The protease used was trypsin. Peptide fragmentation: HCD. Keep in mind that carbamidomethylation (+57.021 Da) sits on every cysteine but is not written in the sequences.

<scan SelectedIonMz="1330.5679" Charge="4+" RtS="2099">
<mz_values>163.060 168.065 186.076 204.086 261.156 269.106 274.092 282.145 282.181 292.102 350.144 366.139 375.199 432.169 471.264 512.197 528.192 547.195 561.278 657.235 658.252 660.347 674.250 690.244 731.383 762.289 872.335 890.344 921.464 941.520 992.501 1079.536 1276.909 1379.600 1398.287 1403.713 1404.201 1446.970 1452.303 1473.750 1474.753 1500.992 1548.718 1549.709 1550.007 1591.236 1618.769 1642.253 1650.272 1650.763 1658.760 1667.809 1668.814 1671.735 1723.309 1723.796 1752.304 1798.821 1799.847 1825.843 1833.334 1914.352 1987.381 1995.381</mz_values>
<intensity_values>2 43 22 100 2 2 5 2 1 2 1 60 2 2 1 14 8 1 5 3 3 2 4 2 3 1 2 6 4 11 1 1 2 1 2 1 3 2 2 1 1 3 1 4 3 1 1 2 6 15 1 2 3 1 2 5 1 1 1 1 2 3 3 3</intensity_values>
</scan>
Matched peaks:
  261.16 y3
  375.20 y4
  561.28 y5
  660.35 y6
  731.38 y7
  941.52 y9
  471.26 y9^2
  1473.75 y14
  269.11 b2
  432.17 b3
  547.20 b4
  762.29 b6
  890.34 b7
  872.34 b7-H2O
  168.07 oxonium HexNAc-2H2O
  186.08 oxonium HexNAc-H2O
  204.09 oxonium HexNAc
  274.09 oxonium NeuAc-H2O
  292.10 oxonium NeuAc
  366.14 oxonium HexHexNAc
  512.20 oxonium HexHexNAcFuc
  528.19 oxonium Hex2HexNAc
  657.24 oxonium HexHexNAcNeuAc
  1548.72 Y0^2
  1650.27 Y1^2
  282.18 internal PIA
  1474.75 y14 13C
  1650.76 Y1^2 13C
Proposed peptide: MHYDQSQPPYYN(HexNAc4Hex6Fuc1NeuAc1)VTAM(ox)NVPIAVWNGGK at M+1 (90%)
PTMs: an N-glycan of composition HexNAc4Hex6Fuc1NeuAc1 on N12 and oxidation on M16 | Theoretical neutral mass: 5317.2147 Da | Explained intensity: 81% | Cleavages seen: 12 of 26 | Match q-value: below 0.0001 | Neutral mass: 5318.242 Da (M+1 peak) | Order not shown by the fragments: M1-H2, Q5-S6, P8-V13, T14-V18, P19-I20, G25-K27